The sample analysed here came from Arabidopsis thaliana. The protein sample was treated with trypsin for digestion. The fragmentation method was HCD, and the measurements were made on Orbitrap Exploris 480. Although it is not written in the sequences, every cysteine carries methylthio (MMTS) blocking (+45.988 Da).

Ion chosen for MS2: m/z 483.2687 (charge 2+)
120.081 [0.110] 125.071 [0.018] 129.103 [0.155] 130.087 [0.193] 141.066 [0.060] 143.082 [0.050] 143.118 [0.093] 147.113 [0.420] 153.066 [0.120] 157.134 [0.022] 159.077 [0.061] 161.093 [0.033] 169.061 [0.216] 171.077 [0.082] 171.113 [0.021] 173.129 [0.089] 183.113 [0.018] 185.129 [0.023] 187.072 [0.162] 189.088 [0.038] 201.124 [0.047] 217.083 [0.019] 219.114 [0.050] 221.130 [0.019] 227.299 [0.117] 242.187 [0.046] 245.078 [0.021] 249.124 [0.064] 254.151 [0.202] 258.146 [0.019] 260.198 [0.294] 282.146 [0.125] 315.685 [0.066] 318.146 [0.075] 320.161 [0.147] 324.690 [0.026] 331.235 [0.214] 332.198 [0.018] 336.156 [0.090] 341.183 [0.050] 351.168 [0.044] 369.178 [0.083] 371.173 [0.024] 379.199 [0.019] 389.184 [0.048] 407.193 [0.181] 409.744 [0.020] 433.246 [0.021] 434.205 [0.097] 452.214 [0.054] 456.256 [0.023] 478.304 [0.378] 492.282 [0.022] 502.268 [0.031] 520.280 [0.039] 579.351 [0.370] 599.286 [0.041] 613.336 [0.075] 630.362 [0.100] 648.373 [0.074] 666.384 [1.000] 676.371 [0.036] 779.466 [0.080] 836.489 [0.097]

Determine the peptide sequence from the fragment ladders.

Neutral precursor mass: 964.523 Da, from m/z 483.2687 at charge 2+.

y series, C-terminal residue first, counted from water plus a proton (19.018):
y1 147.113: +128.095 = K
y2 260.198: +113.085 = L/I
y3 331.235: +71.037 = A
y4 478.304: +147.069 = F
y5 579.351: +101.047 = T
y6 666.384: +87.033 = S
y7 779.466: +113.082 = L/I
y8 836.489: +57.023 = G
Subtract the last y ion from the whole peptide (MH+): 129.04 = E

This spectrum was matched to EGLSTFALK, which has a computed mass of 964.523 Da. The mass differences alone cannot distinguish L from I.

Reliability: confident, 99%
Ions assigned:
  666.384 y6
  147.113 y1
  478.304 y4
  579.351 y5
  260.198 y2
  169.061 b2-H2O
  331.235 y3
  130.087 y1-NH3
  407.193 int STFA
  187.072 b2
  129.103 y1-H2O
  320.161 int TFA
  282.146 b3-H2O
  120.081 imm. F
  836.489 y8
  143.118 int GL-CO
  336.156 int STF
  173.129 int LS-CO
  369.178 b4-H2O
  171.077 int ST-H2O
  779.466 y7
  318.146 int STF-H2O
  648.373 y6-H2O
  249.124 int TF
  159.077 a2
  219.114 int FA
  201.124 int LS
  242.187 y2-H2O
  189.088 int ST
  161.093 int ST-CO
  324.690 y6-H2O^2+
  185.129 int AL
  157.134 int AL-CO
  171.113 int GL
  433.246 int TFAL
  409.744 y8-H2O^2+
  258.146 int GLS
  221.130 int TF-CO
  332.198 int FAL
  183.113 int LS-H2O